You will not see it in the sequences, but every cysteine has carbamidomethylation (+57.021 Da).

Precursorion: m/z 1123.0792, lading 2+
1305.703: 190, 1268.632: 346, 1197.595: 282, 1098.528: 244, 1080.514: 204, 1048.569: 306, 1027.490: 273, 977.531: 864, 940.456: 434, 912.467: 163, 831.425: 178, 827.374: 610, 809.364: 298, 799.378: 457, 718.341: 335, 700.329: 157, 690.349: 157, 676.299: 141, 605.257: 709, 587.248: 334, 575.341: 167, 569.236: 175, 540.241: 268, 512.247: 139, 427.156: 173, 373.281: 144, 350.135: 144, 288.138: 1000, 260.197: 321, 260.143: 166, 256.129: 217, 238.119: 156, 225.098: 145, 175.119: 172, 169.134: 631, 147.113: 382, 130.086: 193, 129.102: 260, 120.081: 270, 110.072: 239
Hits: {"(carb)-LMISDSHISAVAPGTFSDLIK": "99%"}
Elemental formula: C99H161N25O32S
Theoretical neutral mass: 2244.1460 Da
Share of listed intensity explained: 78%
Bond coverage: 11 of 20
From protein: Platelet glycoprotein V (GP5, P40197)
Protein positions: 79-99
Fragment matches:
- y1+, 147.11
- y2+, 260.20
- y3+, 373.28
- y5+, 575.34
- y9+, 977.53
- y10+, 1048.57
- y13+, 1305.70
- b2+, 288.14
- b7+, 827.37
- b8+, 940.46
- b9+, 1027.49
- b10+, 1098.53
- b11+, 1197.60
- b12+, 1268.63
- y1-NH3+, 130.09
- b7-H2O+, 809.36
- b10-H2O+, 1080.51
- a1+, 129.10
- a2+, 260.14
- a7+, 799.38
- a8+, 912.47
- int SH, 225.10
- int PGT-H2O, 238.12
- int PGT, 256.13
- int FSD, 350.14
- int SDSH, 427.16
- int PGTFSD, 605.26
- Imm-H, 110.07
- Imm-F, 120.08

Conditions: Sample origin: Homo sapiens. Sample conditions: clinical group: histologically normal; time: adult; material: platelets; extract: SDS-PAGE gel protein fractionation; method: gel fractionation, LTQ Orbitrap Velos; fraction: 32. The digest was prepared with trypsin. Peptides were fragmented with HCD.